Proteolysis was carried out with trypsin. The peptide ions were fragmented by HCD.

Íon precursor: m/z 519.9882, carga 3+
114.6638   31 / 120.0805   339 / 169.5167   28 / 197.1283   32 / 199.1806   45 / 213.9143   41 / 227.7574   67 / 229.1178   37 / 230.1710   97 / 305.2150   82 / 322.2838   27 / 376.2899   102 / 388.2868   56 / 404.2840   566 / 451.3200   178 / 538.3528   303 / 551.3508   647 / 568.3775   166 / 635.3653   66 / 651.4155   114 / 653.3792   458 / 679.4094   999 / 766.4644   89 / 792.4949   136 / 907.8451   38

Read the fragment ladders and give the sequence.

Precursor m/z 519.9882 at 3+ works out to 1556.943 Da neutral mass.

Series: y; read from: C-terminus; start: water plus a proton (19.018):
y1 451.3200: +432.3022 = K(+304.21)
y2 538.3528: +87.0328 = S
y3 653.3792: +115.0264 = D
y4 766.4644: +113.0852 = L/I
Remainder from the last y ion to MH+: 791.49 = unidentified residues

b ladder (N-terminus first), start = proton (1.007):
b1 404.2840: +403.2767 = V with the terminal +304.21
b2 551.3508: +147.0668 = F
b3 679.4094: +128.0586 = Q
b4 792.4949: +113.0855 = L/I

It matches [+304.2071]-VFQILDSK[+304.2071], which is 1556.942 Da by calculation. The steps do not tell L from I, so the letters chosen there are not shown by the ladders.

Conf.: confident
Identified fragments:
ion	m/z
b3	679.4094
b2	551.3508
b1	404.2840
y3	653.3792
Imm-F	120.0805
y2	538.3528
y1	451.3200
b4	792.4949
a3	651.4155
a1	376.2899
y4	766.4644
cleaved tag	305.2150
y3-H2O	635.3653
int. LD	229.1178